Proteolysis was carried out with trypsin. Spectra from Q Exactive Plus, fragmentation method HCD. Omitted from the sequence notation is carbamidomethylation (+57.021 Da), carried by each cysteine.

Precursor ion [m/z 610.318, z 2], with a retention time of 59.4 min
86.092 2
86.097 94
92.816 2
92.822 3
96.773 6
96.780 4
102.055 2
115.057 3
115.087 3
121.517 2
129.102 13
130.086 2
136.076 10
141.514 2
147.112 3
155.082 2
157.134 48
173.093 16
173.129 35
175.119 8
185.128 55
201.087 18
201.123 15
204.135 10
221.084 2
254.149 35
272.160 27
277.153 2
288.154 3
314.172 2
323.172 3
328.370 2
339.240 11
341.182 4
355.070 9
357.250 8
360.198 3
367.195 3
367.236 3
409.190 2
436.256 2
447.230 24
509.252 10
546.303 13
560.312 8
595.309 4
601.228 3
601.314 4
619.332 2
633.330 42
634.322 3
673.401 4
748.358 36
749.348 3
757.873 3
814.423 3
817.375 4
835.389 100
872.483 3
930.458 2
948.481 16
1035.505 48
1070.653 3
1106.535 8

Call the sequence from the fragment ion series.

The precursor sits at m/z 610.318 with charge 2+, so the neutral mass is 1218.621 Da.

y series, C-terminal residue first, counted from water plus a proton (19.018):
y1 175.119: +156.101 = R
y3 360.198: +185.079 = possibly A + N, or G + Q (order not shown)
y4 447.230: +87.032 = S
y5 546.303: +99.073 = V
y6 633.330: +87.027 = S
y7 748.358: +115.028 = D
y8 835.389: +87.031 = S
y9 948.481: +113.092 = L/I
y10 1035.505: +87.024 = S
y11 1106.535: +71.030 = A
Step from the final y ion to the whole peptide (MH+): 113.09 = L/I

b ions read from the N-terminal end; the starting point is a proton (1.007):
b2 185.128: +184.121 = possibly A + L/I (order not shown)
b3 272.160: +87.032 = S

Sequence with mass gaps: LASLSDSVS(185.079 Da)R. Mass does not tell L from I, so L stands for either.

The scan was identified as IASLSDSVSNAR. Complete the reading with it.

185.079 Da is NA, whose residues add up to 185.080.
The whole peptide comes to 1218.620 Da, against 1218.621 measured.

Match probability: 0.99
Fragment assignments: 86.097 (L/I immonium) | 157.134 (a2) | 173.129 (SL-CO internal) | 175.119 (y1) | 185.128 (b2) | 201.123 (SL internal) | 254.149 (b3-H2O) | 272.160 (b3) | 288.154 (SLS internal) | 360.198 (y3) | 367.236 (b4-H2O) | 409.190 (y8-H2O(2+)) | 447.230 (y4) | 509.252 (y10-H2O(2+)) | 546.303 (y5) | 601.314 (prec-H2O(2+)) | 633.330 (y6) | 748.358 (y7) | 817.375 (y8-H2O) | 835.389 (y8) | 930.458 (y9-H2O) | 948.481 (y9) | 1035.505 (y10) | 1106.535 (y11)